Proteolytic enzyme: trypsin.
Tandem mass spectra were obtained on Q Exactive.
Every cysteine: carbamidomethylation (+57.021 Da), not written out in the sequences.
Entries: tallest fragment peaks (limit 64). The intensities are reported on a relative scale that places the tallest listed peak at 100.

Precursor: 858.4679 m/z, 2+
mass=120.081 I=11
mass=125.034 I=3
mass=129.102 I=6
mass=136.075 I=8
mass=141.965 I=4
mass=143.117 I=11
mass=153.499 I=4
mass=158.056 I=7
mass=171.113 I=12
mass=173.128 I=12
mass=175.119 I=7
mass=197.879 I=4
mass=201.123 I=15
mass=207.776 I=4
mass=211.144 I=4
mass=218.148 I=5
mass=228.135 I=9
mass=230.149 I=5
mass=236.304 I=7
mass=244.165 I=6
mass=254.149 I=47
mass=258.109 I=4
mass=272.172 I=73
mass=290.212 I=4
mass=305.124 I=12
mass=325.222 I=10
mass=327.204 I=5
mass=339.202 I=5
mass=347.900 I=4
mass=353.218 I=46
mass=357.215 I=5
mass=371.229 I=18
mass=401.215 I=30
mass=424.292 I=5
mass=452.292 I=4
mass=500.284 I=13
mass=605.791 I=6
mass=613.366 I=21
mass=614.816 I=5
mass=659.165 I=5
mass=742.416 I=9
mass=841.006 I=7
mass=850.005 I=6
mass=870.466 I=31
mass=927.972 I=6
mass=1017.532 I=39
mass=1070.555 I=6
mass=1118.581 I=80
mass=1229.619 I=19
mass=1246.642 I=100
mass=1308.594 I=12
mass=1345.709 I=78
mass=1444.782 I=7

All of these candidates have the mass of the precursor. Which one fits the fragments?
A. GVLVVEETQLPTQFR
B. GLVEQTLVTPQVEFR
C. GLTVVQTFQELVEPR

C.

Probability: 0.99
Peak labels:
| m/z | ion |
|---|---|
| 120.081 | Imm-F |
| 143.117 | a2 |
| 171.113 | b2 |
| 173.128 | internal TV-28 |
| 175.119 | y1 |
| 201.123 | internal TV |
| 228.135 | internal VQ |
| 244.165 | a3 |
| 254.149 | b3-18 |
| 258.109 | internal QE |
| 272.172 | y2 |
| 327.204 | internal VVQ |
| 353.218 | b4-18 |
| 371.229 | b4 |
| 401.215 | y3 |
| 452.292 | b5-18 |
| 500.284 | y4 |
| 613.366 | y5 |
| 614.816 | y10-18^2 |
| 742.416 | y6 |
| 870.466 | y7 |
| 1017.532 | y8 |
| 1118.581 | y9 |
| 1229.619 | y10-17 |
| 1246.642 | y10 |
| 1345.709 | y11 |
| 1444.782 | b13 |